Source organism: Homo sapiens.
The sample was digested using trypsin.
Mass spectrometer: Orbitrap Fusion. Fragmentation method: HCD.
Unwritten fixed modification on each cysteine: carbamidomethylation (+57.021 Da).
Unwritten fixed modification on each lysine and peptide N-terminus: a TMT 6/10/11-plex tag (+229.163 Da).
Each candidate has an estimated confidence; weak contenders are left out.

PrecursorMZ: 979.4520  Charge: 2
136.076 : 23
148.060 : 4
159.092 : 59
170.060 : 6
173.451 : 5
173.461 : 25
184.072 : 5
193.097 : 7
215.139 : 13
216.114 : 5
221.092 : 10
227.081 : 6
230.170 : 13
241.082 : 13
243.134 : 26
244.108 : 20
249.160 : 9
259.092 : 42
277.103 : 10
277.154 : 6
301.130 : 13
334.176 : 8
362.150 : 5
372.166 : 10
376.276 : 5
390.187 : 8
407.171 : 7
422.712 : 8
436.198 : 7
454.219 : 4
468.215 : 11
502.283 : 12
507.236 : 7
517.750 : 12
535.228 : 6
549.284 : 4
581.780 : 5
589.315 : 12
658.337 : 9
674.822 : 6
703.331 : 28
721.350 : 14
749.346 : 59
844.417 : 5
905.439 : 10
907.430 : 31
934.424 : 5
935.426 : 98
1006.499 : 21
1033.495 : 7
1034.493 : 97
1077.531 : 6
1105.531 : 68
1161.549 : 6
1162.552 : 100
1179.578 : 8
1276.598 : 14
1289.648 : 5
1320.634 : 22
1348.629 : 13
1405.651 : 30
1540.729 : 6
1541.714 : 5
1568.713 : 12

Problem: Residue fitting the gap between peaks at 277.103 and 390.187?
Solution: The spacing of 113.084 matches leucine or isoleucine (L/I), whose residue mass is 113.084.

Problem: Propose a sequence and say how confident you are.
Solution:
#1 GSQSCWVAGWGYIEE: 99%

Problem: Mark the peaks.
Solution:
mz,ion
148.060,y1
277.103,y2
390.187,y3
502.283,b3
589.315,b4
749.346,b5
935.426,b6
1034.493,b7
1105.531,b8
1162.552,b9
1348.629,b10
1405.651,b11
1568.713,b12
259.092,y2-H2O
721.350,a5
907.430,a6
1006.499,a7
1077.531,a8
1320.634,a10
1540.729,a12
193.097,internal-GY-CO
215.139,internal-IE-CO
216.114,internal-GW-CO
221.092,internal-GY
243.134,internal-IE
244.108,internal-GW
249.160,internal-YI-CO
277.154,internal-YI
301.130,internal-GWG
334.176,internal-GYI
372.166,internal-AGWG
407.171,internal-WGY
136.076,Y immonium
159.092,W immonium
230.170,tag ion

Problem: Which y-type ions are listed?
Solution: y1, y2 and y3.